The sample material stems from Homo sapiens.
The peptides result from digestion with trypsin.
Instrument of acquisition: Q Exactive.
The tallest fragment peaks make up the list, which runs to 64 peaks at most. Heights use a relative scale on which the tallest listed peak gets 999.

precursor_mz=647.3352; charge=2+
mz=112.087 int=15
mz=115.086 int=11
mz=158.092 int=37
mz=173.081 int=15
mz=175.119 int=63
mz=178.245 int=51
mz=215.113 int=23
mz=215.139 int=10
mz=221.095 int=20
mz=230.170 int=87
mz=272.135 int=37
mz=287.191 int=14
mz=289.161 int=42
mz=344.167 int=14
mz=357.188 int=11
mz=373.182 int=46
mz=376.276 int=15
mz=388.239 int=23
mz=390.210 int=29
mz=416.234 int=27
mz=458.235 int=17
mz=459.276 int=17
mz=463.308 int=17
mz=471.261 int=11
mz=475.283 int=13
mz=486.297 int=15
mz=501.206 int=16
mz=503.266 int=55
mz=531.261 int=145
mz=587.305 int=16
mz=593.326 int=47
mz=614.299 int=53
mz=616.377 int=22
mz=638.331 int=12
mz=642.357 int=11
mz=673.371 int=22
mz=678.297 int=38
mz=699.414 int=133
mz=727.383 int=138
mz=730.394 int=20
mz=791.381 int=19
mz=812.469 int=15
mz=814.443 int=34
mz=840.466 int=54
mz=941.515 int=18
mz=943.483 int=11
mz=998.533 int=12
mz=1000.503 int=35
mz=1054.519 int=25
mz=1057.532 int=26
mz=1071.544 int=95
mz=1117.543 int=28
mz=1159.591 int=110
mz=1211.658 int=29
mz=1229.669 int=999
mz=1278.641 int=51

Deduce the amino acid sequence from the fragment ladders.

The precursor sits at m/z 647.3352 with charge 2+, so the neutral mass is 1292.656 Da.

Reading from the C-terminal end, the y series starts at water plus a proton (19.018):
y1 175.119: +156.101 = R
y? 289.161: +114.042 = possibly N, or G + G
y? 390.210: +101.049 = T
y? 616.377: +226.167 = possibly L/I + L/I
What remains between the final y ion and the whole peptide (MH+)? 677.29 = a gap (residues unknown)

From a start of one proton (1.007), the b ions read from the N-terminal end:
b1 287.191: +286.184 = G with the terminal +229.16
b2 416.234: +129.043 = E
b3 531.261: +115.027 = D
b4 678.297: +147.036 = M(+15.99)
b5 791.381: +113.084 = L/I

The complement of y 390.210 lies 113.08 from b 791.381: L/I

Sequence with mass gaps: (+229.16)-GEDM(+15.99)LLT[114.042 Da]R. Leu and Ile weigh the same, so both are written L.

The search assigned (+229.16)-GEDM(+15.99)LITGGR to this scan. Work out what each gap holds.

The gap of 114.042 is GG, calculated 114.043.
Total: 1292.660 Da calculated, 1292.656 Da from the precursor.

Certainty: near certain, 99%
Ion assignments: {"y(1)": 175.119, "y(3)": 289.161, "y(4)": 390.210, "y(6)": 616.377, "b(1)": 287.191, "b(2)": 416.234, "b(3)": 531.261, "b(4)": 678.297, "b(5)": 791.381, "y(1)-NH3": 158.092, "y(2)-NH3": 215.113, "y(3)-NH3": 272.135, "y(4)-NH3": 373.182, "y(7)-CH4SO": 699.414, "y(8)-CH4SO": 814.443, "y(9)-CH4SO": 943.483, "b(4)-CH4SO": 614.299, "b(5)-CH4SO": 727.383, "b(6)-CH4SO": 840.466, "b(7)-CH4SO": 941.515, "b(8)-CH4SO": 998.533, "a(2)": 388.239, "a(3)": 503.266, "parent-H2O^2+": 638.331, "Imm-R-NH3": 112.087, "intact tag": 230.170}